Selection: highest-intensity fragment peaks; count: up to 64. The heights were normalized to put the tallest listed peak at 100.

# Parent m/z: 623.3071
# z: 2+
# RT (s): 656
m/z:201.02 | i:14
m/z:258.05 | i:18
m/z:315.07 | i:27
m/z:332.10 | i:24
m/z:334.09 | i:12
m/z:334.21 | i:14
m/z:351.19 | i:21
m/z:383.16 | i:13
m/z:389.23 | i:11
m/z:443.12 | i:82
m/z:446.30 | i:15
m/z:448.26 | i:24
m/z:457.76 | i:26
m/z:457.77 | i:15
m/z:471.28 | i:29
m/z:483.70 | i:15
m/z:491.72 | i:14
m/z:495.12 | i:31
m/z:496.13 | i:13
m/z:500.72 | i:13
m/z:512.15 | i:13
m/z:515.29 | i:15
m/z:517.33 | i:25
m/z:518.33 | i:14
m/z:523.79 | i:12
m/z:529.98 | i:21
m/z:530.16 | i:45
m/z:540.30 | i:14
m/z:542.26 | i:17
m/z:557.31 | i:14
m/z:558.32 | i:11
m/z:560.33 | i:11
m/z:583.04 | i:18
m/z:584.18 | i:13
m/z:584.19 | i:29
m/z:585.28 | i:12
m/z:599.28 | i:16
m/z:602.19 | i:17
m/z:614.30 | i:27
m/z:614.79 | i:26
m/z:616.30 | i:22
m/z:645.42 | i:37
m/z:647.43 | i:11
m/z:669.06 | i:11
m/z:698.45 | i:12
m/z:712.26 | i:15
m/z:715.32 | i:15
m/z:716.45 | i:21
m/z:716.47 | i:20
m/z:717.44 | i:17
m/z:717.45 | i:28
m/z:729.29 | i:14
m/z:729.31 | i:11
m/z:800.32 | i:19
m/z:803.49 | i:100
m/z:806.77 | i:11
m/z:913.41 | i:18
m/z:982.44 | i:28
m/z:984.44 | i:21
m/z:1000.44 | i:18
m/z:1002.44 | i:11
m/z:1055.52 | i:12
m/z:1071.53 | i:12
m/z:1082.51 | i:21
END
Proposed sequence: C[Pyro-carbamidomethyl]GGGQSAKALSVK
Assignment confidence: moderate, 70%
Lower-ranked matches: something unlisted (very weak, 30%)
Measured neutral mass: 1244.600 Da
Interpreted peaks: {"446.30": "y4+", "517.33": "y5+ +A", "645.42": "y6+ +K", "716.47": "y7+ +A", "803.49": "y8+ +S", "315.07": "b4+", "443.12": "b5+ +Q", "530.16": "b6+ +S", "729.29": "b8+ +AK", "800.32": "b9+ +A", "913.41": "b10+ +L", "1000.44": "b11+ +S", "500.72": "b11++", "698.45": "y7-H2O+", "457.77": "y9-NH3++", "512.15": "b6-H2O+", "584.18": "b7-NH3+", "712.26": "b8-NH3+", "982.44": "b11-H2O+", "491.72": "b11-H2O++", "1082.51": "b12-NH3+", "614.30": "prec-H2O++", "614.79": "prec-NH3++"}

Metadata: Recorded for this sample: organism: Macaca fascicularis; material: sperm. The protease here was trypsin. The spectra were recorded on timsTOF Pro.